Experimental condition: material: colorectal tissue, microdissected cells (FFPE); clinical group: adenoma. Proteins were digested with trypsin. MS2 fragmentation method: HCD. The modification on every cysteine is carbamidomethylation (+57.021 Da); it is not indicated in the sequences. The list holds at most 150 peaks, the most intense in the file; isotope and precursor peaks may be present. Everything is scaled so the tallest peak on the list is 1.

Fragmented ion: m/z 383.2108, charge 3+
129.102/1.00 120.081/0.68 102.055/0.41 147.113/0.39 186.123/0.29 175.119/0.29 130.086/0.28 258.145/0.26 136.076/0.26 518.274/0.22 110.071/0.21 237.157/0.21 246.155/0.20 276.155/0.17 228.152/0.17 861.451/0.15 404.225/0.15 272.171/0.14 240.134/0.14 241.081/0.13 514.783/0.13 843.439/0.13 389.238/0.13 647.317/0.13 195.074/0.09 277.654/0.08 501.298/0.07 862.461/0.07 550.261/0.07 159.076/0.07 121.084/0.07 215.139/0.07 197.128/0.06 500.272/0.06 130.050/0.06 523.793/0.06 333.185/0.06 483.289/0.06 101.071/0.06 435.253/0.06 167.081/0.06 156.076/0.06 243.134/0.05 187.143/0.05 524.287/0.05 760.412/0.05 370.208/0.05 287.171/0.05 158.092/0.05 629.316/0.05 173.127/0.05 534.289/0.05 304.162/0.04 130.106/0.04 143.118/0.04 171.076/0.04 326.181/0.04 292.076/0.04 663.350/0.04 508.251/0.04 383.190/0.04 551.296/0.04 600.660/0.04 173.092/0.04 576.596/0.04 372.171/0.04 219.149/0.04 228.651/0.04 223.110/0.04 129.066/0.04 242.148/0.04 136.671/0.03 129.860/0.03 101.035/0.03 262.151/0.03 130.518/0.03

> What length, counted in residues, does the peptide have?
A total of 10 residues.

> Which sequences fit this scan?
TGKTIEELEK 0.99

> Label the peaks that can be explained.
102.055 is imm. E, 129.102 is y1-H2O, 130.086 is y1-NH3, 147.113 is y1, 159.076 is b2, 242.148 is b5-H2O^2+, 258.145 is y2-H2O, 276.155 is y2, 287.171 is b3, 370.208 is b4-H2O, 389.238 is y3, 483.289 is b5-H2O, 500.272 is y4-H2O, 501.298 is b5, 514.783 is y9-H2O^2+, 518.274 is y4, 523.793 is y9^2+, 629.316 is y5-H2O, 647.317 is y5, 760.412 is y6, 843.439 is y7-H2O, 861.451 is y7, 862.461 is y7 isotope

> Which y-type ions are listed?
y1, y2, y3, y4, y5, y6, y7 and y9.